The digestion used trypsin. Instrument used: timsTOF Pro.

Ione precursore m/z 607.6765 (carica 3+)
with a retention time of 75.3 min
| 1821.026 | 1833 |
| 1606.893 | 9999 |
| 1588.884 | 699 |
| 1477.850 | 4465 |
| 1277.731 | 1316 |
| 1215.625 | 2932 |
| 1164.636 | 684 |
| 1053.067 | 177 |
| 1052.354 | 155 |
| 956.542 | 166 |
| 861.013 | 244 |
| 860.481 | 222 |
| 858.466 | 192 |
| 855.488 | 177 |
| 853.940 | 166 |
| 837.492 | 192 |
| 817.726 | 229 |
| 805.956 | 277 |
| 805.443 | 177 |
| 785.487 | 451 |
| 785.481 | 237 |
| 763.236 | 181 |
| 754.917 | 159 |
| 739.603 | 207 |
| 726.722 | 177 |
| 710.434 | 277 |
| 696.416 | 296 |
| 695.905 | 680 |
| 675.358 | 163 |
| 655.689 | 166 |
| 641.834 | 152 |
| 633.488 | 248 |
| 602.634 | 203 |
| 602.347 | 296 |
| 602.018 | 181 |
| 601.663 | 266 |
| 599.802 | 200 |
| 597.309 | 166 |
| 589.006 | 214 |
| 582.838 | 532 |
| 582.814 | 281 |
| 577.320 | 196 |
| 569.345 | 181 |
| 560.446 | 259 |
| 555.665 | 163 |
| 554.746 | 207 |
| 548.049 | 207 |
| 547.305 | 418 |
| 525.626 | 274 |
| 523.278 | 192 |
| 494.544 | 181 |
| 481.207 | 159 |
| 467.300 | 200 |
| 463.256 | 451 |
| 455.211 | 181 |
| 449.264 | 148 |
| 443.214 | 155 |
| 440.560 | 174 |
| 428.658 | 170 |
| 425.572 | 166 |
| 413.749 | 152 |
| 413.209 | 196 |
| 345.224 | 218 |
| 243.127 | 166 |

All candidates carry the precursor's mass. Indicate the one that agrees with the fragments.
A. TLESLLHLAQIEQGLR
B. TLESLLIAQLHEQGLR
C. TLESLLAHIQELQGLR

Choose C, TLESLLAHIQELQGLR.

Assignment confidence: 99%
Fragment annotation:
* 345.224 = y3
* 413.209 = b4-H2O
* 547.305 = y9^2
* 569.345 = y5-NH3
* 582.838 = y10^2
* 695.905 = y12^2
* 860.481 = y15^2
* 956.542 = y8
* 1164.636 = y10
* 1277.731 = y11
* 1477.850 = y13
* 1588.884 = y14-H2O
* 1606.893 = y14